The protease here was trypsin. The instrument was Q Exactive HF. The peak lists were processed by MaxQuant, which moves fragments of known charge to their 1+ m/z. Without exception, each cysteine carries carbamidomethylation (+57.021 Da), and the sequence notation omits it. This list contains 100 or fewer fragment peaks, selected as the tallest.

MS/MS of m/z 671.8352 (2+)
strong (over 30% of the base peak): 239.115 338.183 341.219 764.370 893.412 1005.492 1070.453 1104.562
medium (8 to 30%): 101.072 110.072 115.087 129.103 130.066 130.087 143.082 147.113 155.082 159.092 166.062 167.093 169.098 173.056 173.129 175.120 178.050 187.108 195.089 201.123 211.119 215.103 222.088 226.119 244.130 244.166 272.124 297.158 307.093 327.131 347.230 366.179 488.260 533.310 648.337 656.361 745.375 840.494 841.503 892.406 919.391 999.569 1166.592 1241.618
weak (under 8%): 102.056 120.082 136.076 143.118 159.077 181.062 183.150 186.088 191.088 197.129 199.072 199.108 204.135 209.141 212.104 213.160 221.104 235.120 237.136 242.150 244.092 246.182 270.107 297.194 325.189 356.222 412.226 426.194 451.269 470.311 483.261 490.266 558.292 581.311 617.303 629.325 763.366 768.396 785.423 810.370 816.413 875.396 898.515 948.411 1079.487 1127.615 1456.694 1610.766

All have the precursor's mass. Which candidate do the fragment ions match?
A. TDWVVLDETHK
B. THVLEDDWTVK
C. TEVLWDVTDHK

B - THVLEDDWTVK. Count of matched b and y ions: 2 for A, 14 for B and 3 for C.

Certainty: 0.99
Ion assignments:
102.06	Imm-E
110.07	Imm-H
129.10	y1-H2O
130.09	y1-NH3
147.11	y1
159.09	Imm-W
211.12	a2
221.10	b2-H2O
239.12	b2
246.18	y2
338.18	b3
347.23	y3
451.27	b4
533.31	y4
648.34	y5
763.37	y6
810.37	b7
892.41	y7
1005.49	y8
1079.49	b9-H2O
1104.56	y9
1241.62	y10